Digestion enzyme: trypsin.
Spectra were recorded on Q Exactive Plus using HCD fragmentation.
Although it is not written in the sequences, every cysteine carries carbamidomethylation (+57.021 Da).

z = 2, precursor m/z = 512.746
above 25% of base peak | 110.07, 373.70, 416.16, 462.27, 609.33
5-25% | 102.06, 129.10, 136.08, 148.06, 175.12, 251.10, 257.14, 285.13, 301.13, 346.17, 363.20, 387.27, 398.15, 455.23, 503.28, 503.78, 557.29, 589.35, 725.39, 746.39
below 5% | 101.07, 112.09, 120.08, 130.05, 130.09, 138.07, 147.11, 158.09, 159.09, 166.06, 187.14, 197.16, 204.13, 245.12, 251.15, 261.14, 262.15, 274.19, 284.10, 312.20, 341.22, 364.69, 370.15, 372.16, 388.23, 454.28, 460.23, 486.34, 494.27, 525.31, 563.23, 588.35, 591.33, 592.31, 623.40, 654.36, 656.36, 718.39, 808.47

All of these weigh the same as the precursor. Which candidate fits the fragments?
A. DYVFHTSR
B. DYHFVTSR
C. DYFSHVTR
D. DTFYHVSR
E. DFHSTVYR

The answer is B, DYHFVTSR.

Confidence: very strong, 99%
Fragment ions:
609.33 y(5)
110.07 immonium H
373.70 y(6)++
462.27 y(4)
416.16 b(3)
251.10 a(2)
746.39 y(6)
175.12 y(1)
363.20 y(3)
398.15 b(3)-H2O
285.13 int. HF
301.13 int. YH
257.14 int. HF-CO
136.08 immonium Y
455.23 y(7)++
346.17 y(3)-NH3
563.23 b(4)
158.09 y(1)-NH3
262.15 y(2)
120.08 immonium F
245.12 y(2)-NH3
591.33 y(5)-H2O
364.69 y(6)-H2O++
592.31 y(5)-NH3
112.09 immonium R-NH3